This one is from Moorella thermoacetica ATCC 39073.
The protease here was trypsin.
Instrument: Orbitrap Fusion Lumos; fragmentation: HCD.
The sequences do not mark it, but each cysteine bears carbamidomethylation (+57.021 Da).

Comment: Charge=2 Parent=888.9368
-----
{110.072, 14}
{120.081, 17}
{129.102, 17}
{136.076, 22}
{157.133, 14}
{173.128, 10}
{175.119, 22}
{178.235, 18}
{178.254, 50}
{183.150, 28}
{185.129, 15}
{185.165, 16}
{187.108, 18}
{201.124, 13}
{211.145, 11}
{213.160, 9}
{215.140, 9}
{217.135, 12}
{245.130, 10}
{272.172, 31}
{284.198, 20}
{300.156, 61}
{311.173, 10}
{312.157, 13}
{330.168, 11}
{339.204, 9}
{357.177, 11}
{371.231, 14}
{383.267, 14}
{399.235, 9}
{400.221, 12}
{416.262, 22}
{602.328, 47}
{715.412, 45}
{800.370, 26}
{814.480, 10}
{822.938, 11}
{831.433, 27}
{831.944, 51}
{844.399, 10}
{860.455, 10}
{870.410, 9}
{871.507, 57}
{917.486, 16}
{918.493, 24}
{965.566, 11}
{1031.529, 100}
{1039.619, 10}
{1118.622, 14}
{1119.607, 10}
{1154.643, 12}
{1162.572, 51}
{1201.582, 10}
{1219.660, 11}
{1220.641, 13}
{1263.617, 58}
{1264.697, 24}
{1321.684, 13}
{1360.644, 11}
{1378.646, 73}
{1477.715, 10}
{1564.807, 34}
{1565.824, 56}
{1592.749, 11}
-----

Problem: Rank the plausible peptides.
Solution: {"LADVDTMCGVIGELGAR": "very high, 99%"}

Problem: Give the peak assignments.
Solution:
| m/z | ion |
|---|---|
| 157.133 | a2 |
| 175.119 | y1 |
| 185.129 | b2 |
| 185.165 | internal VI-CO |
| 213.160 | internal VI |
| 300.156 | b3 |
| 357.177 | internal GELG |
| 399.235 | y4-NH3 |
| 416.262 | y4 |
| 602.328 | y6 |
| 715.412 | y7 |
| 814.480 | y8 |
| 871.507 | y9 |
| 1031.529 | y10 |
| 1162.572 | y11 |
| 1263.617 | y12 |
| 1360.644 | y13-H2O |
| 1378.646 | y13 |
| 1477.715 | y14 |
| 1592.749 | y15 |

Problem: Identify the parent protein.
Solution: UDP-N-acetylglucosamine 1-carboxyvinyltransferase (murA, Q2RFY2), residues 47 to 63.

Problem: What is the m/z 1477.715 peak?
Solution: The peak at m/z 1477.715 belongs to y14, i.e. the last 14 residues (VDTMCGVIGELGAR), charge 1+.